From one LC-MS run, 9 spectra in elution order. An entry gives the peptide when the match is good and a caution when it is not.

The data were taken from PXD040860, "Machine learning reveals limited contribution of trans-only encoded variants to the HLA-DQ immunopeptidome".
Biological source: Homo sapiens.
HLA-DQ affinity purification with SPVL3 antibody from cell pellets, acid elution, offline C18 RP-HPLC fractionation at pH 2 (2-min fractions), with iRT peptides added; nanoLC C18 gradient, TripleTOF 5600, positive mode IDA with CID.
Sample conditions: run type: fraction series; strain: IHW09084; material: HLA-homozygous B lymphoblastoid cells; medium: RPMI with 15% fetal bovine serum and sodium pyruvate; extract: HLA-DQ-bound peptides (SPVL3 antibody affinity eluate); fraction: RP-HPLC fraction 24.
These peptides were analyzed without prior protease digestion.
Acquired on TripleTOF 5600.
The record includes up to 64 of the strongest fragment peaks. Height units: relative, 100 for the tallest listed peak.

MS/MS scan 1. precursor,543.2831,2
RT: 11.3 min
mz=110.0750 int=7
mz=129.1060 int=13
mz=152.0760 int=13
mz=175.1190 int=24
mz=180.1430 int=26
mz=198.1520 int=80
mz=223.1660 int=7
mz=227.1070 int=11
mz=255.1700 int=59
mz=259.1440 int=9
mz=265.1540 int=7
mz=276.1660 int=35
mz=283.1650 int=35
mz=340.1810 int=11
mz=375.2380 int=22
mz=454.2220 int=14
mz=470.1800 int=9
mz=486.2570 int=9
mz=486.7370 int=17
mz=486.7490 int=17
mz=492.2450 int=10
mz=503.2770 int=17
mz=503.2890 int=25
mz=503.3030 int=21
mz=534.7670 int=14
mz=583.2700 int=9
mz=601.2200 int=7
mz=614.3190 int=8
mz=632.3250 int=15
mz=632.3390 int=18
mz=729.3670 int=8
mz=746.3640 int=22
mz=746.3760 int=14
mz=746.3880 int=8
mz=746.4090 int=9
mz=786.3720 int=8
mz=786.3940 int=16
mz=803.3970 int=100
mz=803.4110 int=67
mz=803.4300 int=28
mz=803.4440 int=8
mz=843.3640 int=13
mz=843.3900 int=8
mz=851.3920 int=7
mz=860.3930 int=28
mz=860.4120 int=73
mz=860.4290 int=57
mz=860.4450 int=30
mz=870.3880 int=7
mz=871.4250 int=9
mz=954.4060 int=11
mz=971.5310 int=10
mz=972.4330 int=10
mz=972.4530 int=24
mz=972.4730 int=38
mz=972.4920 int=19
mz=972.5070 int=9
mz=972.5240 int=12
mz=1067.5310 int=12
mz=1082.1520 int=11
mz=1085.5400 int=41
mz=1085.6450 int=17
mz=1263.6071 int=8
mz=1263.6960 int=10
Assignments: 175.12: y1+, 375.24: y3+, 470.18: b4+, 503.29: y4+, 534.77: prec-NH3++, 583.27: b5+
Peptide: (pyro)-QQTELQSLR
Probability correct: 0.20
Close rivals: ELPNGLGETR (confidence 0.10)
Measured neutral mass: 1084.552 Da

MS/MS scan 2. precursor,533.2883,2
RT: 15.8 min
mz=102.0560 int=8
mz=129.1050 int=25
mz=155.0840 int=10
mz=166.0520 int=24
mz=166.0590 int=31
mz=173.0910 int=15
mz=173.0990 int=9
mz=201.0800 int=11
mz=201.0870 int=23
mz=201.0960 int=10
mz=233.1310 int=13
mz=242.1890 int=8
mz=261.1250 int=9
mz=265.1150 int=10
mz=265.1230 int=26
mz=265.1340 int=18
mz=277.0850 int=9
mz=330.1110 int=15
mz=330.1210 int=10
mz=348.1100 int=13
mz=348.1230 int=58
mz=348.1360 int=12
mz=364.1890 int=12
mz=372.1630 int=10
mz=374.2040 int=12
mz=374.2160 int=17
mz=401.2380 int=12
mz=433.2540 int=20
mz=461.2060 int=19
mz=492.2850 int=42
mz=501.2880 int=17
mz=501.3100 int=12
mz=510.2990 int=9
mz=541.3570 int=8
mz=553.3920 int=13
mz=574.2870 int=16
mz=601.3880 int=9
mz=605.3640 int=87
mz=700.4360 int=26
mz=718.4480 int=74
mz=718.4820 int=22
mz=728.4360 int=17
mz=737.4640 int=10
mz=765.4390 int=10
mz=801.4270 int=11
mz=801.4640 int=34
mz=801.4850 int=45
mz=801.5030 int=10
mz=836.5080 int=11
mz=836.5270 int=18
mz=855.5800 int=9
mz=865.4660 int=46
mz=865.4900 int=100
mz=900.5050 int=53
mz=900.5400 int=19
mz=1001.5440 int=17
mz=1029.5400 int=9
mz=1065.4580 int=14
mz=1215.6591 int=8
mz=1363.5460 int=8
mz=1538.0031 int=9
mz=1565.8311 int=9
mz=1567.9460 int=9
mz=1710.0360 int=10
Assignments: 102.06: imm E, 265.12: y2+, 364.19: y3+, 401.24: b7++, 461.21: b4+, 492.29: y4+, 501.29: prec-CH4SO++, 574.29: b5+, 605.36: y5+, 801.46: b7+
Peptide: MEISIKVM(ox)V
Probability correct: 0.20
Close rivals: MESIIKVM(ox)V (confidence 0.15)
Measured neutral mass: 1064.562 Da

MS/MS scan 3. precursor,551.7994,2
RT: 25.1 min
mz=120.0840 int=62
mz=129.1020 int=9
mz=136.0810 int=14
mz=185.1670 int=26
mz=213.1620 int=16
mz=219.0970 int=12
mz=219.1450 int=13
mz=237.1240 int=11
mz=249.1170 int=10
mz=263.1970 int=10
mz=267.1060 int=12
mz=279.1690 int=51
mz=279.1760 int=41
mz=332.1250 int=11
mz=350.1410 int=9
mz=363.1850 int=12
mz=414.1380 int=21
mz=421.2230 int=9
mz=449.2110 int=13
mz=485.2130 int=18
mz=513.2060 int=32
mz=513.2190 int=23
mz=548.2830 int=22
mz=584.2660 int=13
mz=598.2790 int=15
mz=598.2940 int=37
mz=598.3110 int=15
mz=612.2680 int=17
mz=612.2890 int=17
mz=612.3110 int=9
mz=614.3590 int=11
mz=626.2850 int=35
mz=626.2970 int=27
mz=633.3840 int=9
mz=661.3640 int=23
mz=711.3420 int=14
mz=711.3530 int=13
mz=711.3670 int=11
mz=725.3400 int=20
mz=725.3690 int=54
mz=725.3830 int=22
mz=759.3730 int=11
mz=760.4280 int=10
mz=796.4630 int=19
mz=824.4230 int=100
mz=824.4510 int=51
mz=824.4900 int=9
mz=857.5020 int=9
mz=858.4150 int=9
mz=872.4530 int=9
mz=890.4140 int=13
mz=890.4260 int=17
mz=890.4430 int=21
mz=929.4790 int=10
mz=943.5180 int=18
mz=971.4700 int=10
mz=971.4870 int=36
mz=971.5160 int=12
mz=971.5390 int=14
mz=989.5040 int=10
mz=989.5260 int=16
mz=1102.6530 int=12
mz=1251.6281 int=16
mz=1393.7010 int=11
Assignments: 185.17: a2+, 213.16: b2+, 279.17: y2+, 363.19: b6++, 614.36: y5+, 626.30: b5+, 661.36: b6-CH4SO+, 725.37: b6+, 760.43: b7-CH4SO+, 824.42: b7+, 890.44: y7+, 971.52: b8+, 989.50: y8+
Peptide: IVM(ox)EHVVFL
Probability correct: 0.98
Modified residues: oxidation on M3 | Theoretical neutral mass: 1101.5893 Da | Error: -4.5 ppm | Cleavages seen: 7 of 8 | Measured neutral mass: 1101.584 Da | Residues whose order the peaks leave open: M3-E4

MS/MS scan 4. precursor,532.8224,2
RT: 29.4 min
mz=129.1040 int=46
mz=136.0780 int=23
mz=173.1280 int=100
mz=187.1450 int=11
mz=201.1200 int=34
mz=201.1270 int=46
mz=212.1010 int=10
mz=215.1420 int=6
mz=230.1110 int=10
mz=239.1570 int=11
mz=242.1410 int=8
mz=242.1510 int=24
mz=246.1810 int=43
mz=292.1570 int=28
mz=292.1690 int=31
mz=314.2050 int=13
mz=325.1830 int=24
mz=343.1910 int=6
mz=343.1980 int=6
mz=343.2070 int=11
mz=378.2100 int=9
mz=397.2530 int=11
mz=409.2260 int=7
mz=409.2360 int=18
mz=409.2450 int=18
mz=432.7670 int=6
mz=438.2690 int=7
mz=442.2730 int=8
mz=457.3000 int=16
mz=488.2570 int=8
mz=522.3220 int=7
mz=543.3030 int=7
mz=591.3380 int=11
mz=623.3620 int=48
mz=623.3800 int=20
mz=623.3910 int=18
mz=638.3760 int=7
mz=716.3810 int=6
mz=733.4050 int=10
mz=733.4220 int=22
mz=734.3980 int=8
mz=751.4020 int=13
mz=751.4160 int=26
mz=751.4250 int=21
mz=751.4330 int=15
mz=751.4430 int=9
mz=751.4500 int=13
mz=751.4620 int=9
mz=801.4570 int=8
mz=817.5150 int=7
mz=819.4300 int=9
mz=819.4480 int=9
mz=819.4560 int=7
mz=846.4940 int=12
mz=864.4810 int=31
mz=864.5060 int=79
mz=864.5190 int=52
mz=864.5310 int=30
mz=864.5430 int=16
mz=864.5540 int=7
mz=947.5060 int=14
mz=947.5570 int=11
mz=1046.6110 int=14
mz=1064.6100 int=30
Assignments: 136.08: imm Y, 173.13: a2+, 201.12: b2+, 246.18: y2+, 314.21: b3+, 343.20: int. LQT, 409.25: y3+, 432.77: y7++, 442.27: b4+, 522.32: y4+, 543.30: b5+, 623.38: y5+, 638.38: b6-H2O+, 733.42: y6-H2O+, 734.40: y6-NH3+, 751.43: y6+, 801.46: b7-H2O+, 819.46: b7+, 846.49: y7-H2O+, 864.52: y7+, 947.56: b8+
Peptide: SLLQTLYKV
Probability correct: 0.99
Modified residues: none | Theoretical neutral mass: 1063.6277 Da | Error: +2.3 ppm | Cleavages seen: 7 of 8 | Measured neutral mass: 1063.630 Da | Residues whose order the peaks leave open: S1-L2

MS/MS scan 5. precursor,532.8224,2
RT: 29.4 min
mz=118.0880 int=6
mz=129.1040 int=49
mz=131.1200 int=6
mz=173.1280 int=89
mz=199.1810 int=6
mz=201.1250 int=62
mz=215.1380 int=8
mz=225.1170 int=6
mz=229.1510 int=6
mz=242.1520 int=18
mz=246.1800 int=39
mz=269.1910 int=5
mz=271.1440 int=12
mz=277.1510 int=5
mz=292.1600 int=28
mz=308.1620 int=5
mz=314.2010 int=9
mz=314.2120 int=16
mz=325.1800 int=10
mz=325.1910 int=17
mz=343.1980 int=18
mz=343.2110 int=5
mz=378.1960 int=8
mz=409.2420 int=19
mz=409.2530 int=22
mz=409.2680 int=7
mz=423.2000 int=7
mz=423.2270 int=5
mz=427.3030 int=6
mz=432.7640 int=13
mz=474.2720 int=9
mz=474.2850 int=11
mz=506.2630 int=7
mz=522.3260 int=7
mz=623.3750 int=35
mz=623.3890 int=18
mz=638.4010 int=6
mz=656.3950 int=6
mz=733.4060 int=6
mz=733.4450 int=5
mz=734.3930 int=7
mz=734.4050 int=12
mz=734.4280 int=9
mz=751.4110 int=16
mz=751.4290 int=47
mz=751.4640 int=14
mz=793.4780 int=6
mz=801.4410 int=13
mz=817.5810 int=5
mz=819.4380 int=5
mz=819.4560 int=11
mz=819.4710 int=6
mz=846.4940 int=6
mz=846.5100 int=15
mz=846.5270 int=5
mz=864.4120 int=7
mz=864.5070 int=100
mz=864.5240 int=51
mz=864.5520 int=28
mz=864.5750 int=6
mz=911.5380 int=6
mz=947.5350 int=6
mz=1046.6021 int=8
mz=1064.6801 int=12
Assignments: 118.09: y1+, 173.13: a2+, 201.13: b2+, 215.14: int. TL, 229.15: y2-NH3+, 246.18: y2+, 314.21: b3+, 343.20: int. LQT, 409.24: y3+, 432.76: y7++, 474.29: b8++, 506.26: int. QTLY, 522.33: y4+, 623.38: y5+, 656.40: b6+, 734.41: y6-NH3+, 751.43: y6+, 801.44: b7-H2O+, 819.46: b7+, 846.51: y7-H2O+, 864.52: y7+
Peptide: SLLQTLYKV
Probability correct: 0.98
Modified residues: none | Theoretical neutral mass: 1063.6277 Da | Error: +2.3 ppm | Cleavages seen: 7 of 8 | Measured neutral mass: 1063.630 Da | Residues whose order the peaks leave open: S1-L2

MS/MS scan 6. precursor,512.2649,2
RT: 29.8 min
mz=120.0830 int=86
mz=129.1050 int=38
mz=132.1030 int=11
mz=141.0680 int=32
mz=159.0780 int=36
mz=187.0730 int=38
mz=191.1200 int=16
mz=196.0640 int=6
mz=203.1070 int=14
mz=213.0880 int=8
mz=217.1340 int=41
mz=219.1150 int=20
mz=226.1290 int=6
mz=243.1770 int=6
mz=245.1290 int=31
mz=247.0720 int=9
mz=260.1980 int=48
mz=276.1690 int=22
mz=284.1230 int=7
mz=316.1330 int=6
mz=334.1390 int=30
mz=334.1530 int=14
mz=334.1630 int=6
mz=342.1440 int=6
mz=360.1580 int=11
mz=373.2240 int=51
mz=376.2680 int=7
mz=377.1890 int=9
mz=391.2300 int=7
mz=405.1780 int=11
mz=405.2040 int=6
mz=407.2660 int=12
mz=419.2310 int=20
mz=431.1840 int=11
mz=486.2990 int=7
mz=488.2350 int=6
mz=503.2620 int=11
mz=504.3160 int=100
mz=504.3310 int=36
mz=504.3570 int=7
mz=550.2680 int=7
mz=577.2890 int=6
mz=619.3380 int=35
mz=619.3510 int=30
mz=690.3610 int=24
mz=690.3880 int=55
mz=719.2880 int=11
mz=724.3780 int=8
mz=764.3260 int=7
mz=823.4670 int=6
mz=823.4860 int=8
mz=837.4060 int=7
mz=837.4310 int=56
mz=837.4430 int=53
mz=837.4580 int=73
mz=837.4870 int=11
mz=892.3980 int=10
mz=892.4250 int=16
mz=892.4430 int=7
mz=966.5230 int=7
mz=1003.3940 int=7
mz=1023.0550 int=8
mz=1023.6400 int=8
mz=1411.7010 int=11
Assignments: 120.08: imm F, 132.10: y1+, 159.08: a2+, 187.07: b2+, 191.12: int. FA-CO, 213.09: int. DP, 217.13: int. PF-CO, 219.12: int. FA, 245.13: int. PF, 260.20: y2+, 284.12: int. ADP, 316.13: b3-H2O+, 334.14: b3+, 360.16: int. DPF, 373.22: int. PFK, 405.18: b4+, 407.27: y3+, 419.23: y7++, 503.26: prec-H2O++, 504.32: y4+, 619.35: y5+, 690.39: y6+, 764.33: b7+, 837.46: y7+, 892.43: b8+
Peptide: GEFADPFKL
Probability correct: 0.90
Modified residues: none | Theoretical neutral mass: 1022.5073 Da | Error: +7.8 ppm | Cleavages seen: 7 of 8 | Measured neutral mass: 1022.515 Da | Residues whose order the peaks leave open: G1-E2

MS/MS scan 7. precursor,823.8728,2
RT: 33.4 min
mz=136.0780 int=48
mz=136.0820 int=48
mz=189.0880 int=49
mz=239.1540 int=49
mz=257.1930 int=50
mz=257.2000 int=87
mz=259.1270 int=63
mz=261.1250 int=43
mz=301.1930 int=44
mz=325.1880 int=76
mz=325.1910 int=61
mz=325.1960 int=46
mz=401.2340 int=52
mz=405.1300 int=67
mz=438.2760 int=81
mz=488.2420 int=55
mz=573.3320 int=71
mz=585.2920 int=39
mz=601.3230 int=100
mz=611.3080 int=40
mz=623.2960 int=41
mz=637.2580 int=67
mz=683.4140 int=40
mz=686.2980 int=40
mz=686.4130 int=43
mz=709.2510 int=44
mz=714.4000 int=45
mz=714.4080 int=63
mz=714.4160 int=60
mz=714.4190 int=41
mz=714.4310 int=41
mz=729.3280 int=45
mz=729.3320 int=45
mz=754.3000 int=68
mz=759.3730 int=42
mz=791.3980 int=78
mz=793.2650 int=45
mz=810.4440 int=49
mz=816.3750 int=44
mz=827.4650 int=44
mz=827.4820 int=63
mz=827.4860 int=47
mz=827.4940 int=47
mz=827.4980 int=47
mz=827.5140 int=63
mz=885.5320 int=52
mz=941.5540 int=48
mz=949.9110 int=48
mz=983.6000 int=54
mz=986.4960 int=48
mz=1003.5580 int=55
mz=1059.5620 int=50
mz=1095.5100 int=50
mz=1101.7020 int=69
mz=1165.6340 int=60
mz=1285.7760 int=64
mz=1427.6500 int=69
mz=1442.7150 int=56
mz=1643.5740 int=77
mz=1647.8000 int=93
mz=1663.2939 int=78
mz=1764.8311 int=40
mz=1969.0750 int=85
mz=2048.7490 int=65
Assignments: none
Peptide: none found
Measured neutral mass: 1645.731 Da

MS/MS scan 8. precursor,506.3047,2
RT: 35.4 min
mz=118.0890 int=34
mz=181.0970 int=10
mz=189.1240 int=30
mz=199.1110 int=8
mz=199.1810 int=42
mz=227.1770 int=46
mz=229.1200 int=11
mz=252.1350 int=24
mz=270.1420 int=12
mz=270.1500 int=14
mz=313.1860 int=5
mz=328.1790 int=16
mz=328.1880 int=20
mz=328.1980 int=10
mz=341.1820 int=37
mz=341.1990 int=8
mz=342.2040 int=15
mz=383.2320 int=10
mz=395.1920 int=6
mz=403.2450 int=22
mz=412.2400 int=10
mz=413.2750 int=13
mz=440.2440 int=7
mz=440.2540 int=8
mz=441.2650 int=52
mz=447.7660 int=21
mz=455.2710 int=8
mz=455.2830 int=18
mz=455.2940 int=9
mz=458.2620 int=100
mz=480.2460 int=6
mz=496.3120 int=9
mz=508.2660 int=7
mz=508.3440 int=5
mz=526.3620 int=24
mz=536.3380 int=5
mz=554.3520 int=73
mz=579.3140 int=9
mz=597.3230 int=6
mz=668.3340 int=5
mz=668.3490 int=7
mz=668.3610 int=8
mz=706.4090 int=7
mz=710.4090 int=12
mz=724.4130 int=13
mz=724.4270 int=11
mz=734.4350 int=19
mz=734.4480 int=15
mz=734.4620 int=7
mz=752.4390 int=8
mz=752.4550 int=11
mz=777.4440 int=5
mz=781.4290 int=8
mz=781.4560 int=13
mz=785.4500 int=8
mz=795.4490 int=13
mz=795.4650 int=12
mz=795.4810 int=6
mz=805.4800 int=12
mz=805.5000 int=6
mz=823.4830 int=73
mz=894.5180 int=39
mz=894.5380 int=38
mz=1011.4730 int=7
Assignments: 189.12: y2+, 199.18: a2+, 227.18: b2+, 229.12: int. LD, 328.19: int. LDV, 341.18: int. PTAA, 342.20: int. LLD, 440.25: y5-H2O+, 455.28: b4+, 458.26: y5+, 526.36: a5+, 536.34: b5-H2O+, 554.35: b5+, 734.45: b7-H2O+, 752.46: b7+, 785.45: y8+, 805.48: b8-H2O+, 823.48: b8+, 894.54: b9+
Peptide: LLLDVPTAAV
Probability correct: 0.95
Modified residues: none | Theoretical neutral mass: 1010.6012 Da | Error: -6.3 ppm | Cleavages seen: 6 of 9 | Measured neutral mass: 1010.595 Da | Residues whose order the peaks leave open: L3-D4, P6-T7

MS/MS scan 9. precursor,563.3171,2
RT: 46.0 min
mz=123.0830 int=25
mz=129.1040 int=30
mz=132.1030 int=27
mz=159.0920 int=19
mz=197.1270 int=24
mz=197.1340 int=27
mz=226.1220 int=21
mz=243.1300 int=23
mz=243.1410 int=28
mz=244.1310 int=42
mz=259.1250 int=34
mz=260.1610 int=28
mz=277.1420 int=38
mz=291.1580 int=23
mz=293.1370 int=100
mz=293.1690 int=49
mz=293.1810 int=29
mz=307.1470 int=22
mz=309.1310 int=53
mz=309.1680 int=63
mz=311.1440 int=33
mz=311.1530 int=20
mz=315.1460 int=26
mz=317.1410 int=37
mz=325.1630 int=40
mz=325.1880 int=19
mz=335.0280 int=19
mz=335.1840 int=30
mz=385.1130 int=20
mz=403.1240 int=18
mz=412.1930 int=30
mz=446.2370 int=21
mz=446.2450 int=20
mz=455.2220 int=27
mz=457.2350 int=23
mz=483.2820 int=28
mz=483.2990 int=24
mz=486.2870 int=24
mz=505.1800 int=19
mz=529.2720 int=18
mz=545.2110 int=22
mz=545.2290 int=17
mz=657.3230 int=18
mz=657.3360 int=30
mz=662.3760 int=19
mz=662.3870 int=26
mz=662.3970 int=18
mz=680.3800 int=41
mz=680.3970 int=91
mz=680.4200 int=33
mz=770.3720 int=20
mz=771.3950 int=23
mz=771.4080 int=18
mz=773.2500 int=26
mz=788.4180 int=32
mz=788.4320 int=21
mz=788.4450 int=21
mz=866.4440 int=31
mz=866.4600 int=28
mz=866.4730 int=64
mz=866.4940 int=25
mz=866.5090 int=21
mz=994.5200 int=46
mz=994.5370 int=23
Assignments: 132.10: y1+, 159.09: imm W, 197.13: a2+, 243.13: y2-NH3+, 260.16: y2+, 446.24: y3+, 662.39: b6-H2O+, 680.40: b6+, 771.41: y6-NH3+, 788.43: y6+, 866.47: b7+, 994.54: b8+
Peptide: (pyro)-QLIDKVWQL
Probability correct: 0.50
Measured neutral mass: 1124.620 Da